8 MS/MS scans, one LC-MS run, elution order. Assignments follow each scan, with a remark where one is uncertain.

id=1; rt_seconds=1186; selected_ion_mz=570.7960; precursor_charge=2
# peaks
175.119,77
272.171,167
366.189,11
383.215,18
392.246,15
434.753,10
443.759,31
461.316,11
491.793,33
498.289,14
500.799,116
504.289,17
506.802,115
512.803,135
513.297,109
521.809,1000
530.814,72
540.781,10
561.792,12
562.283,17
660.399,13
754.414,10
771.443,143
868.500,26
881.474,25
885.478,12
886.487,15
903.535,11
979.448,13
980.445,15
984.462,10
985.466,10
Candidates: {"(tmtpro)-RGPSS(ph)PR": "85%", "(tmtpro)-RGPS(ph)SPR": "5%"}
Peaks accounted for for the first candidate: y1 = 175.119; y2 = 272.171; b6-H3PO4^2+ = 434.753; b1 = 461.316; prec-H3PO4^2+ = 521.809; prec-H2O^2+ = 561.792; prec-NH3^2+ = 562.283; b5-H3PO4 = 771.443; b6-H3PO4 = 868.500

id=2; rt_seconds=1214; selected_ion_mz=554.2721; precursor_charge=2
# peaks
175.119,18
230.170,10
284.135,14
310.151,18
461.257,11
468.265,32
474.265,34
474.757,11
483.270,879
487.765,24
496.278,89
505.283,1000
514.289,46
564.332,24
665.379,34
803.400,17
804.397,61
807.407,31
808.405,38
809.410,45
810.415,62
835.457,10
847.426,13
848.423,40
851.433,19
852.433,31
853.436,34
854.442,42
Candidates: {"(tmtpro)-TSATTS(ph)R": "55%", "(tmtpro)-TSATT(ph)SR": "35%"}
Peaks accounted for for the first candidate: y1 = 175.119; prec-H3PO4^2+ = 505.283; b3 = 564.332; b4 = 665.379; b6-H3PO4 = 835.457

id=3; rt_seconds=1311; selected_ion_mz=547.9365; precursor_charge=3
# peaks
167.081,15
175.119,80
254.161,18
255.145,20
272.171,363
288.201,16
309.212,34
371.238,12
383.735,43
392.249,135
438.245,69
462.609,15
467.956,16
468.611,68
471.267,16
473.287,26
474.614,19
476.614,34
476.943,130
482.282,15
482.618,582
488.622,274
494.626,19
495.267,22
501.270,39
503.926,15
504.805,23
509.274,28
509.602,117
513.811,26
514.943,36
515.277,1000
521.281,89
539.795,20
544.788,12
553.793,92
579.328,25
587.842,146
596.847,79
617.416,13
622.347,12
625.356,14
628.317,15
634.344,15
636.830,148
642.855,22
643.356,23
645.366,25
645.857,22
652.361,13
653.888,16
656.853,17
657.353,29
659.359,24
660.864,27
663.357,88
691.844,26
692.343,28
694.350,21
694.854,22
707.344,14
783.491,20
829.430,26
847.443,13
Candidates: {"(tmtpro)-RRPS(ph)PQPS(ph)PR": "99%"}
Peaks accounted for: y1 = 175.119; y2-H2O = 254.161; y2-NH3 = 255.145; y2 = 272.171; b2^2+ = 309.212; b4-H3PO4^2+ = 392.249; y4-H3PO4 = 438.245; b6-H3PO4^2+ = 504.805; prec-H3PO4^3+ = 515.277; b6-H2O^2+ = 544.788; b6^2+ = 553.793; b2 = 617.416; b8-H3PO4^2+ = 636.830; y6-H3PO4 = 663.357; b4-H3PO4 = 783.491

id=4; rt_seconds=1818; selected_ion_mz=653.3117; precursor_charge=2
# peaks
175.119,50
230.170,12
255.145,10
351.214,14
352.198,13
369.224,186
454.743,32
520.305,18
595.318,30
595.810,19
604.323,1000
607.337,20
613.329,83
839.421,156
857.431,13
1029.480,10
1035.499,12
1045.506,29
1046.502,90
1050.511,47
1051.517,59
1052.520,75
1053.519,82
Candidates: {"(tmtpro)-GSASYS(ph)PPR": "99%"}
Peaks accounted for: y1 = 175.119; y2-NH3 = 255.145; y3-H2O = 351.214; y3-NH3 = 352.198; y3 = 369.224; b3 = 520.305; prec-H3PO4^2+ = 604.323; b4 = 607.337; b6-H3PO4 = 839.421

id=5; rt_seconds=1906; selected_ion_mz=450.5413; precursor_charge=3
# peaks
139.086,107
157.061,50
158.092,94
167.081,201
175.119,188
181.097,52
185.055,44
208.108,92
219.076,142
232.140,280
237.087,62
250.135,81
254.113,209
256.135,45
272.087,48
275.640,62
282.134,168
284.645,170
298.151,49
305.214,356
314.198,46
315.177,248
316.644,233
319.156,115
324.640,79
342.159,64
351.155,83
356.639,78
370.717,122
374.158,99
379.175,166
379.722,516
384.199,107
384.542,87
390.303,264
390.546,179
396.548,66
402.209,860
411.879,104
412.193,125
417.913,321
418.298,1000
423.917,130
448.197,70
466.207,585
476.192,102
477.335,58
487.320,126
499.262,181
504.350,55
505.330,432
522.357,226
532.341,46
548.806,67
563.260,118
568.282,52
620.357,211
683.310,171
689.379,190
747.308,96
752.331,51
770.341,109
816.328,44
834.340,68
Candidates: {"(tmtpro)-LSDS(ph)PSM(ox)GR": "99%"}
Peaks accounted for: y1-NH3 = 158.092; y1 = 175.119; y2 = 232.140; y5-CH4SO^2+ = 250.135; y5^2+ = 282.134; whole tag = 305.214; y3-CH4SO = 315.177; y6-H3PO4^2+ = 316.644; y7-H3PO4^2+ = 374.158; y3 = 379.175; a1 = 390.303; y4-CH4SO = 402.209; b1 = 418.298; y4-H2O = 448.197; y4 = 466.207; a2 = 477.335; b2-H2O = 487.320; y5-CH4SO = 499.262; b2 = 505.330; y5 = 563.260; b3 = 620.357; b4-H3PO4 = 689.379; y7-H3PO4 = 747.308; y8-H3PO4 = 834.340

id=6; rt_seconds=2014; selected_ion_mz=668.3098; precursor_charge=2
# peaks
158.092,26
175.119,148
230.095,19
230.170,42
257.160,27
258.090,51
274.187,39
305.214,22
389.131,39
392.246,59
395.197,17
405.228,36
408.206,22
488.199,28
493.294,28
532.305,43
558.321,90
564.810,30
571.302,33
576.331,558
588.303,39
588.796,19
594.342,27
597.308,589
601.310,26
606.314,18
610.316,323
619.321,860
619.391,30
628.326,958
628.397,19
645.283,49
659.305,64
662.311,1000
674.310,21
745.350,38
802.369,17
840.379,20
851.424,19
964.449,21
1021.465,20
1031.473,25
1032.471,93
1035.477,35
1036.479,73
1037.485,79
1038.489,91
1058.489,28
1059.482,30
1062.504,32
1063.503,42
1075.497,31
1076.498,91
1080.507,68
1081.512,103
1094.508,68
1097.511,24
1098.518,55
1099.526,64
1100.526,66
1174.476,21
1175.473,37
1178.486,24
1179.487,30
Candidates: {"(tmtpro)-STT(ph)PC(cam)MVR": "99%"}
Peaks accounted for: y1-NH3 = 158.092; y1 = 175.119; internal PC(cam)-CO = 230.095; y2-NH3 = 257.160; internal PC(cam) = 258.090; y2 = 274.187; whole tag = 305.214; internal PC(cam)M = 389.131; b1 = 392.246; y3 = 405.228; internal PC(cam)MV = 488.199; b2 = 493.294; b3-H3PO4 = 576.331; prec-H3PO4^2+ = 619.321; y5-NH3 = 645.283; prec-H2O^2+ = 659.305; y5 = 662.311; b3 = 674.310; y6-H3PO4 = 745.350; b6-H3PO4 = 964.449

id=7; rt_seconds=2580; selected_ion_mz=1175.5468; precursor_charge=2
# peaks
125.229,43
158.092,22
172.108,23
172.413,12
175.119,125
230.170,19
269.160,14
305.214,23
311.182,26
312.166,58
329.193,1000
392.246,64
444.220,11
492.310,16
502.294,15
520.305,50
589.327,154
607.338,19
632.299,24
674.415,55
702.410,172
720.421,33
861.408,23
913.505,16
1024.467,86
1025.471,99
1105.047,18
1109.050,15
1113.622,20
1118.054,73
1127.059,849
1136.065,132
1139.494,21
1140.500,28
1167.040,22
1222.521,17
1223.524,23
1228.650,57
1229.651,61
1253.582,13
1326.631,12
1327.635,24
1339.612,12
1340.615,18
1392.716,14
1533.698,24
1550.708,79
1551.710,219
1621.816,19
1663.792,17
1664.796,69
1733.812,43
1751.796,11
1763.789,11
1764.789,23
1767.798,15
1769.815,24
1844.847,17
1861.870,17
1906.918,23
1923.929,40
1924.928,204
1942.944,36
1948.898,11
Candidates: {"(tmtpro)-SQS(ph)LPNSLDYTQTSDPGR": "99%"}
Peaks accounted for: y1-NH3 = 158.092; y1 = 175.119; whole tag = 305.214; y3-H2O = 311.182; y3-NH3 = 312.166; y3 = 329.193; b1 = 392.246; y4 = 444.220; a2 = 492.310; b2-H2O = 502.294; b2 = 520.305; b3-H3PO4 = 589.327; y6 = 632.299; b4-H3PO4 = 702.410; y8 = 861.408; b6-H3PO4 = 913.505; y9 = 1024.467; y9 isotope = 1025.471; b8-H3PO4 = 1113.622; y10 = 1139.494; y10 isotope = 1140.500; prec-NH3^2+ = 1167.040; b9-H3PO4 = 1228.650; b9-H3PO4 isotope = 1229.651; b9 = 1326.631; y12 = 1339.612; y12 isotope = 1340.615; y14 = 1550.708; y15 = 1663.792; b15-H3PO4 = 1923.929

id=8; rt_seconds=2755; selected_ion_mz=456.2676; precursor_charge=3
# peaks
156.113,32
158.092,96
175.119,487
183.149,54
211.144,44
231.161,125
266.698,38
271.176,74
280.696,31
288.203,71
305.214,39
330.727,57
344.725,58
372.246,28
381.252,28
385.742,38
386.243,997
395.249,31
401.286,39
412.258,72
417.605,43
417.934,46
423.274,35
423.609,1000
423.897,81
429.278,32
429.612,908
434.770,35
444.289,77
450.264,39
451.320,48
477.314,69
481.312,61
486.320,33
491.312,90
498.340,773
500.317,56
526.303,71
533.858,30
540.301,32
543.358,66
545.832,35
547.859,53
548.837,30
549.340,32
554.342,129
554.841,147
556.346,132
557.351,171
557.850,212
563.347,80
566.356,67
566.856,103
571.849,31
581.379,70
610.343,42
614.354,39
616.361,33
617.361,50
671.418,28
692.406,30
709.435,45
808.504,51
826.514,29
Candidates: {"(tmtpro)-RVQT(ph)PLLR": "99%"}
Peaks accounted for: y1-NH3 = 158.092; y1 = 175.119; internal PL-CO = 183.149; internal PL = 211.144; b1^2+ = 231.161; y2-NH3 = 271.176; b2^2+ = 280.696; y2 = 288.203; whole tag = 305.214; b3^2+ = 344.725; b4-H3PO4^2+ = 386.243; y3 = 401.286; prec-H3PO4^3+ = 423.609; b5-H3PO4^2+ = 434.770; prec-H2O^3+ = 450.264; y4-NH3 = 481.312; b6-H3PO4^2+ = 491.312; y4 = 498.340; b6^2+ = 540.301; b2-NH3 = 543.358; b7-H3PO4^2+ = 547.859; y5-H3PO4 = 581.379; b3-NH3 = 671.418; y6-H3PO4 = 709.435; y7-H3PO4 = 808.504

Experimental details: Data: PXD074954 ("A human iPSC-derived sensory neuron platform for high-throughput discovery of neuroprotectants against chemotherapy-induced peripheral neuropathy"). The specimen is from Homo sapiens. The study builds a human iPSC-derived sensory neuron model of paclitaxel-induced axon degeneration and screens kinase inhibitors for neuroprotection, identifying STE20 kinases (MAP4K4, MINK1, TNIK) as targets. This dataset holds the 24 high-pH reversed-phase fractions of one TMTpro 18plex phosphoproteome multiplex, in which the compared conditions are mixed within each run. Digestion was done with trypsin. How were the spectra acquired? On Orbitrap Ascend, using HCD.